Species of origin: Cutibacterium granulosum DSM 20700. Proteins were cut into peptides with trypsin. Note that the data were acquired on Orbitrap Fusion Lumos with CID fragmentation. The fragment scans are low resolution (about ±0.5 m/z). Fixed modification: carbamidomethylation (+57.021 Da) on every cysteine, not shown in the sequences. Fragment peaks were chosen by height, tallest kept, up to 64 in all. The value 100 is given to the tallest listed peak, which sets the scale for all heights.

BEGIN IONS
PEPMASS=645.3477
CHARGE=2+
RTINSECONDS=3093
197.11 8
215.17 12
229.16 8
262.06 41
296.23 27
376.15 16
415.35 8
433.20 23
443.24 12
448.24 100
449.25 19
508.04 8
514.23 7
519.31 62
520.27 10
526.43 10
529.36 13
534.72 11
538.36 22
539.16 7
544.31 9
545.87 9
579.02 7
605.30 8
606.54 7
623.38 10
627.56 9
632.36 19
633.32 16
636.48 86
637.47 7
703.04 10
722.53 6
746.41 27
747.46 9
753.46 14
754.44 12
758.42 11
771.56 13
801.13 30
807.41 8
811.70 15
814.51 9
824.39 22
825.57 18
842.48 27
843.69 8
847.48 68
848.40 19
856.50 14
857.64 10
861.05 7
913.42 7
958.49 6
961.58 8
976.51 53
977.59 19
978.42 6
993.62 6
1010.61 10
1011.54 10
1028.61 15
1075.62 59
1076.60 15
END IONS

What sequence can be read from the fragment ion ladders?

The precursor appears at m/z 645.3477 with charge 2+; its neutral mass is 1288.681 Da.

Starting from water plus a proton (19.018), the y series reads from the C-terminus:
y2 262.06: +243.04 = a gap that may be D + K/Q, or E + N, or G + W, or R + S (this step gives no order)
y3 448.24: +186.18 = W
y4 519.31: +71.07 = A
y5 632.36: +113.05 = L/I
y6 746.41: +114.05 = N
y7 847.48: +101.07 = T
y8 976.51: +129.03 = E
y9 1075.62: +99.11 = V
From the last y ion to the whole peptide (MH+): 214.07 = a gap that may be D + V, or L/I + T (this step gives no order)

Stepping through the b ions from the N-terminus, beginning from a proton (1.007):
b2 215.17: +214.16 = a gap that may be D + V, or L/I + T (this step gives no order)
b4 443.24: +228.07 = a gap that may be D + L/I, or E + V, or M + P, or N + N (this step gives no order)
b5 544.31: +101.07 = T
b7 771.56: +227.25 = a gap that may be A + R, or K/Q + V, or L/I + N (this step gives no order)
b8 842.48: +70.92 = A
b9 1028.61: +186.13 = W
The last b ion falls 243.07 short of MH+ minus water, which corresponds to a gap that may be D + K/Q, or E + N, or G + W, or R + S (this step gives no order)

Together the steps give (214.16 Da)VETNLAW(243.04 Da), with each open stretch written as its mass. L = Leu or Ile.

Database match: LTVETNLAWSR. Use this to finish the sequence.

- LT: calculated 214.132, observed 214.16
- SR: calculated 243.133, observed 243.04
Total: 1288.678 Da calculated, 1288.681 Da from the precursor.

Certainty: 0.99
Explained peaks:
mz,ion
197.11,b2-H2O
215.17,b2
262.06,y2
296.23,b3-H2O
443.24,b4
448.24,y3
449.25,y3 M+1
519.31,y4
520.27,y4 M+1
538.36,y9 2+
544.31,b5
632.36,y5
636.48,parent-H2O 2+
746.41,y6
747.46,y6 M+1
753.46,b7-H2O
771.56,b7
814.51,a8
824.39,b8-H2O
842.48,b8
847.48,y7
848.40,y7 M+1
958.49,y8-H2O
976.51,y8
977.59,y8 M+1
1010.61,b9-H2O
1011.54,b9-NH3
1028.61,b9
1075.62,y9
1076.60,y9 M+1